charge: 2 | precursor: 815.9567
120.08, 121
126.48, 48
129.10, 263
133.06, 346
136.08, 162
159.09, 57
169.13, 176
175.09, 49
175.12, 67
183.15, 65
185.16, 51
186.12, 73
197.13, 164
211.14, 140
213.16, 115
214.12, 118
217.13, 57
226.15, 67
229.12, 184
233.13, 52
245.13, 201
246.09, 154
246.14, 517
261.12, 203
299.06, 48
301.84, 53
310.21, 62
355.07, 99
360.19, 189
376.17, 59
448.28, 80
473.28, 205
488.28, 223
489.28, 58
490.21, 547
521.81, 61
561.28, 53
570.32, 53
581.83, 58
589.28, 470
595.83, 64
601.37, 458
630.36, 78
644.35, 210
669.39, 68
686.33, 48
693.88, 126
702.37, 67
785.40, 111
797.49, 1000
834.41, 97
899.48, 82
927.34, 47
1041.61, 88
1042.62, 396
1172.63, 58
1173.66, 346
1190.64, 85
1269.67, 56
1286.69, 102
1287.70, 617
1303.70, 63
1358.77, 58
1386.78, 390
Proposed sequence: KPYVLPVPFMNVLN, 0.99
Mods: none
Formula: C79H123N17O18S
Precursor error: +2.2 ppm
Matched intensity: 48%
Backbone bonds with an ion: 8 of 13
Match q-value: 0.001
Taxon: Sordaria macrospora
Neutral mass: 1629.899 Da
Residues whose order the peaks leave open: K1-P2, Y3-V4, P6-V7, P8-F9, M10-N11
Peak identities:
mz,ion
133.06,y1
246.14,y2
834.41,y7
226.15,b2
488.28,b4
601.37,b5
797.49,b7
1041.61,b9
1286.69,b11
229.12,y2-NH3
1269.67,b11-NH3
310.21,internal VLP
360.19,internal PYV
376.17,internal PFM
473.28,internal PYVL
490.21,internal PFMN
589.28,internal PFMNV
669.39,internal PYVLPV
686.33,internal PVPFMN
120.08,immonium F
136.08,immonium Y

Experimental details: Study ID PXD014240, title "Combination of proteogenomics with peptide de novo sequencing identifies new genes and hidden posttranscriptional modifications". Origin (species): Sordaria macrospora. Proteins were proteolysed with trypsin.